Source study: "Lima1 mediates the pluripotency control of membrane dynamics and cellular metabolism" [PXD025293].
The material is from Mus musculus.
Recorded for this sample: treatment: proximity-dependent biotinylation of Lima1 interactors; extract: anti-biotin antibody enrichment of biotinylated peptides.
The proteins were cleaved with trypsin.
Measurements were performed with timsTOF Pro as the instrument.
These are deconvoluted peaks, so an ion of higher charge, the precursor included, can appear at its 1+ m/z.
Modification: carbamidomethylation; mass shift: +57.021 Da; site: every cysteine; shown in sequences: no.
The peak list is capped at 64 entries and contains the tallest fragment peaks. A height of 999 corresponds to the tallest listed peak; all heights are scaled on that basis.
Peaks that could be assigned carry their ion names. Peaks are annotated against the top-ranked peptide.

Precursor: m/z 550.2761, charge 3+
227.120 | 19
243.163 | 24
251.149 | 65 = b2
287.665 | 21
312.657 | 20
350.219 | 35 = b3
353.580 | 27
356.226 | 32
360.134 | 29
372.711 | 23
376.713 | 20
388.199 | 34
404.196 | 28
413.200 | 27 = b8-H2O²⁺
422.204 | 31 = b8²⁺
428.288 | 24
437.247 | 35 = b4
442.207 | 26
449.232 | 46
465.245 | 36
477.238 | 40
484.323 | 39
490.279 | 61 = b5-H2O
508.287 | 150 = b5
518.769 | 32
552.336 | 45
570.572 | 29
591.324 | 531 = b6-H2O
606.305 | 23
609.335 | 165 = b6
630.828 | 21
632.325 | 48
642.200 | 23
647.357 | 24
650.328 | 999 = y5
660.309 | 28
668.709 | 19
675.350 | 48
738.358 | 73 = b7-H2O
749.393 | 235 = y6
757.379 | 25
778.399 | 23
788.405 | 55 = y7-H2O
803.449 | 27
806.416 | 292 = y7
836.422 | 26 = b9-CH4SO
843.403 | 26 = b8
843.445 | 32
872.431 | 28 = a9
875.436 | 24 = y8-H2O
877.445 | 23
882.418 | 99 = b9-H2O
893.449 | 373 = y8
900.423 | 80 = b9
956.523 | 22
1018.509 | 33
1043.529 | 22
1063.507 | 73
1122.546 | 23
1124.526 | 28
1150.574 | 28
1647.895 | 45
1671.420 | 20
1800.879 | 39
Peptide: HLVSATM(+15.99)SGVTTCLR, confident
PTMs: oxidation on M7; Chemical formula: C67H117N21O23S2; Calculated monoisotopic mass: 1647.8073 Da; Cleavages seen: 9 of 14; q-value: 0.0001; Neutral mass: 1647.806 Da; Specificity: one end was not made by the enzyme; Order not shown by the fragments: H1-L2, T11-R15